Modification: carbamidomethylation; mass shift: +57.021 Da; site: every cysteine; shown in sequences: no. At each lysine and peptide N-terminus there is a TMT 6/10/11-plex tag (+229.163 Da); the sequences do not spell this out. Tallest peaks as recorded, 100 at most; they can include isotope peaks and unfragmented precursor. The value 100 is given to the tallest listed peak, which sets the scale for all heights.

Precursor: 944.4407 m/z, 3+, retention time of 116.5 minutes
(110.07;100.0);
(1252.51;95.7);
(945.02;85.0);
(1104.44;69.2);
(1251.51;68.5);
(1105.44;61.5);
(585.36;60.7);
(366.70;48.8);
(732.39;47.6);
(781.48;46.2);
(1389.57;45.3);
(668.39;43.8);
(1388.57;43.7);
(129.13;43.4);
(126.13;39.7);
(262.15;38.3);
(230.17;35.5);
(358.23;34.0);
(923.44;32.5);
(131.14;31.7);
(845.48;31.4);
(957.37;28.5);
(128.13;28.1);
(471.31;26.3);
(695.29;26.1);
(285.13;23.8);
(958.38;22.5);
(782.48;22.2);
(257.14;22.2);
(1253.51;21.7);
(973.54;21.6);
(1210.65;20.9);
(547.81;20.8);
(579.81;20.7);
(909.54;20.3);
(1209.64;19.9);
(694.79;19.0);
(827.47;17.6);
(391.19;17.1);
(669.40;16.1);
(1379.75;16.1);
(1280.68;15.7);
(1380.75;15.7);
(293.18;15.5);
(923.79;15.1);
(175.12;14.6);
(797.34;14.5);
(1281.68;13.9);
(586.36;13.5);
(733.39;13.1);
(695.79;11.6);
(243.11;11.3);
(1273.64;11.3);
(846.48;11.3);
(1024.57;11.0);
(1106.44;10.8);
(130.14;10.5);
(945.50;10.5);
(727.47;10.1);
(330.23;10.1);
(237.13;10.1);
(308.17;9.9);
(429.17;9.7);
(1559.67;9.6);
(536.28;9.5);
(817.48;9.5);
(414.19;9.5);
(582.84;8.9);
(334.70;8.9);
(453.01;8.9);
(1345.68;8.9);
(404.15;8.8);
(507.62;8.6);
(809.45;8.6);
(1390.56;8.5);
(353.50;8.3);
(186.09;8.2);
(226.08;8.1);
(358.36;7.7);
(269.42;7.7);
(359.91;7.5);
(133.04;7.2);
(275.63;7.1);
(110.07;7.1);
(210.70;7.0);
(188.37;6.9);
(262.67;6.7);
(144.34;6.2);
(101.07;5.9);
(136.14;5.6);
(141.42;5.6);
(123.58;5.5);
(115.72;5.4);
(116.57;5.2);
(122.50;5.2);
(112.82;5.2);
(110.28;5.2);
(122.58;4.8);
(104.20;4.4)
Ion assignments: {"101.07": "Imm-Q", "110.07": "Imm-H", "122.58": "y2-18^2", "126.13": "tag reporter", "128.13": "tag reporter", "129.13": "tag reporter", "130.14": "tag reporter", "131.14": "tag reporter", "133.04": "Imm-C(cam)", "175.12": "y1", "186.09": "int(NA)", "230.17": "intact tag", "237.13": "int(VH)", "243.11": "int(QN)", "257.14": "int(HF-28)", "262.15": "y2", "285.13": "int(HF)", "308.17": "int(AVH)", "330.23": "a1", "358.23": "b1", "391.19": "y3", "429.17": "int(QNAD)", "471.31": "b2", "585.36": "b3", "586.36": "b3 M+1", "668.39": "b4-64", "669.40": "b4-64 M+1", "694.79": "y10^2", "695.29": "y10^2 M+1", "695.79": "y10^2 M+2", "732.39": "b4", "733.39": "b4 M+1", "781.48": "b5-64", "782.48": "b5-64 M+1", "797.34": "y6", "817.48": "a5", "845.48": "b5", "846.48": "b5 M+1", "909.54": "b6-64", "957.37": "y7", "958.38": "y7 M+1", "973.54": "b6", "1104.44": "y8", "1105.44": "y8 M+1", "1106.44": "y8 M+2", "1209.64": "b9-64", "1210.65": "b9-64 M+1", "1251.51": "y9", "1252.51": "y9 M+1", "1253.51": "y9 M+2", "1273.64": "b9", "1280.68": "b10-64", "1281.68": "b10-64 M+1", "1379.75": "b11-64", "1380.75": "b11-64 M+1", "1388.57": "y10", "1389.57": "y10 M+1"}
Leading candidate: QLNM(ox)IQNADAVHFFCNYEESR
Conf.: 0.99
Mods: oxidation on M4; Monoisotopic mass: 2830.3006 Da; Precursor mass error: -0.1 ppm; Matched intensity: 75%; Bond coverage: 15 of 20; Protein: 4-aminobutyrate aminotransferase, mitochondrial (ABAT, A0ABI7WPM3); Location: 61-81; Protein's organism: Felis catus; Measured neutral mass: 2830.300 Da; Residues whose order the peaks leave open: N7-D9, A10-V11, N16-E18

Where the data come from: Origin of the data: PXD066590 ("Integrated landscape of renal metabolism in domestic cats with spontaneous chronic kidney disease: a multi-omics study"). Derived from Felis catus. Experimental condition: material: kidney medulla. Proteolytic enzyme: trypsin. Recorded on Orbitrap Fusion Lumos.